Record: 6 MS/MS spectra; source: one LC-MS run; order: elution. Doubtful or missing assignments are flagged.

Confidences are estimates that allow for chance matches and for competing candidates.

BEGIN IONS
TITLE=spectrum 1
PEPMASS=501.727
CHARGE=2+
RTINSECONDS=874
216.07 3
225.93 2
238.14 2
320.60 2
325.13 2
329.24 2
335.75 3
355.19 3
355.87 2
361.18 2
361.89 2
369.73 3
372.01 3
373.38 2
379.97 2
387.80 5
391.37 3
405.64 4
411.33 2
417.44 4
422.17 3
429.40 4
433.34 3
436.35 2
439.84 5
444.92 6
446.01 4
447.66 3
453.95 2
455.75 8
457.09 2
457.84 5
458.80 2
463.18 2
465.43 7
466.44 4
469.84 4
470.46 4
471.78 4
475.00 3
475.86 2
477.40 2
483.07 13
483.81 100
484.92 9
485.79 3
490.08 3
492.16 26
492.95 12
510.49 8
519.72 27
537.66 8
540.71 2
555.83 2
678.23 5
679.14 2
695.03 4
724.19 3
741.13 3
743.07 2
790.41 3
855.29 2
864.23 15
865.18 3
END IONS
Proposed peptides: no reliable match

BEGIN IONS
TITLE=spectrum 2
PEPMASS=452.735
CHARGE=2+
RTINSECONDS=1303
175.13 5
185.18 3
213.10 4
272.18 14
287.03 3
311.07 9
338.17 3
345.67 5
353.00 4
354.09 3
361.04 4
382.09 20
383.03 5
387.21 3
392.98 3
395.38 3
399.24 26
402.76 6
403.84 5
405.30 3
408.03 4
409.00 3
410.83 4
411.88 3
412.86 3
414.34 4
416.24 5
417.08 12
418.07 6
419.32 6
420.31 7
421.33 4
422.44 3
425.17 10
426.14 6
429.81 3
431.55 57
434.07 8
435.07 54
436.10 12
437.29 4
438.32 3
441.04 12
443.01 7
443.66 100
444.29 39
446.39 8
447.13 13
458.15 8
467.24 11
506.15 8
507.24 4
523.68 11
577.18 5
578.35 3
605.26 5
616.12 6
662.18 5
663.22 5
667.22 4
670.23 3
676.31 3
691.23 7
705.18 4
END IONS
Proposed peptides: {"QAQAAYPR": "80%", "something unlisted": "20%"}
Peaks accounted for: y1 = 175.13; y2 = 272.18; y3 = 435.07; y4 = 506.15; y5 = 577.18; b4 = 399.24; y3-H2O = 417.08; b3-NH3 = 311.07; b4-NH3 = 382.09; parent-H2O^2 = 443.66; b4-NH3 M+1 = 383.03; y3 M+1 = 436.10

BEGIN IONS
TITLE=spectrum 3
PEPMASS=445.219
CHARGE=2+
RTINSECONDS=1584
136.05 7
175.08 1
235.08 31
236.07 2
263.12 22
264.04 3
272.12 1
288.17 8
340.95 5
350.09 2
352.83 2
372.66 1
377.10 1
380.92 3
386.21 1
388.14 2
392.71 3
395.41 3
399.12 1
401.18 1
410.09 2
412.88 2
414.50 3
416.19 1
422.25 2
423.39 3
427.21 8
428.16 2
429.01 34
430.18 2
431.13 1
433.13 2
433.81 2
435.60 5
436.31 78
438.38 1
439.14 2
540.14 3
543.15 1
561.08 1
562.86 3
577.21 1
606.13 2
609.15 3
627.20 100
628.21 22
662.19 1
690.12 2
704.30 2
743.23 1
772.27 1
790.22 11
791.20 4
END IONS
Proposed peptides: {"VYSYTEK": "75%", "something unlisted": "25%"}
Peaks accounted for: y4 = 540.14; y5 = 627.20; y6 = 790.22; b2 = 263.12; b3 = 350.09; y5-H2O = 609.15; a2 = 235.08; parent-H2O^2 = 436.31; imm(Y) = 136.05; y5 M+1 = 628.21; y6 M+1 = 791.20

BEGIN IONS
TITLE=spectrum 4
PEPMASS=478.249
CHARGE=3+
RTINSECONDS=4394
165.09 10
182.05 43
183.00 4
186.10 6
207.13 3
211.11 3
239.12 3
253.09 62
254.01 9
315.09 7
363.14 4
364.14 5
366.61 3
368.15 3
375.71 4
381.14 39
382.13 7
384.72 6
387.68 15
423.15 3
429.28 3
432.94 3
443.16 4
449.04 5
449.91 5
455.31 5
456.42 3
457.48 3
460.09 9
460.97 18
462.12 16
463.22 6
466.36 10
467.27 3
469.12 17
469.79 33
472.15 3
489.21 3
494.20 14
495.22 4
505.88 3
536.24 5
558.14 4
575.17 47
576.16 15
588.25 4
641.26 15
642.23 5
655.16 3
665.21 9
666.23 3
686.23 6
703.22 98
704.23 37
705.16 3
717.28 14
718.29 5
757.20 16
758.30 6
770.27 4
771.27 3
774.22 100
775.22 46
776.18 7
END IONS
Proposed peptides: unknown

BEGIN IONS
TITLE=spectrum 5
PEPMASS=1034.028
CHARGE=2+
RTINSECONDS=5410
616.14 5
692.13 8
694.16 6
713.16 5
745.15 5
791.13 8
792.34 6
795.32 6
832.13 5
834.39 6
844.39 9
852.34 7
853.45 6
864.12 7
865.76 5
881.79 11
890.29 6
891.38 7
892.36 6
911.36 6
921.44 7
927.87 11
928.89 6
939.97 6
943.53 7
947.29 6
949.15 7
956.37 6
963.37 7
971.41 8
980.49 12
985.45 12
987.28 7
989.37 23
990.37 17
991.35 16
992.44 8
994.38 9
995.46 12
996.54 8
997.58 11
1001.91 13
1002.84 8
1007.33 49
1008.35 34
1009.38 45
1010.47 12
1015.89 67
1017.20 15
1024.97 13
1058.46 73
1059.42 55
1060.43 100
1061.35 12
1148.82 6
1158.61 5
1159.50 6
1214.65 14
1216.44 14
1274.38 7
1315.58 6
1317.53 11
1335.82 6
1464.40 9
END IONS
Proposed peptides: unidentified

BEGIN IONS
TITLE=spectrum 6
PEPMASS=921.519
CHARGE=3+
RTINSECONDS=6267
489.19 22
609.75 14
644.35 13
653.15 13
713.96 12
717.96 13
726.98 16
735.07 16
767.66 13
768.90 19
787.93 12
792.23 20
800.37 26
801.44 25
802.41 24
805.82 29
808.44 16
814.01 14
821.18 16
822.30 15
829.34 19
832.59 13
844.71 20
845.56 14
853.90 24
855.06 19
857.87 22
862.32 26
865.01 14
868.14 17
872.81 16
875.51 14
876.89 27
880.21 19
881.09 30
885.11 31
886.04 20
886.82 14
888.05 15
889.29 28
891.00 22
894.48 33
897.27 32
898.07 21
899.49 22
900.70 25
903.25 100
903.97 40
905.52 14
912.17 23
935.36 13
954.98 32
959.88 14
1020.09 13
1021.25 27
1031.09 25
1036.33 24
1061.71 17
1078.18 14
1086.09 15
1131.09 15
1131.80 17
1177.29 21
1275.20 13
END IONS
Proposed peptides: no confident match

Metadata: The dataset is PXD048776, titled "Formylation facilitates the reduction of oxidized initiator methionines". The sample under study is from Escherichia coli. Sample conditions: method: C18 nanoLC, Orbitrap Fusion Lumos, positive mode, DDA CID. Proteolysis: trypsin. Fragmentation used: CID. Fragment masses are of low resolution, good to about 0.5 m/z.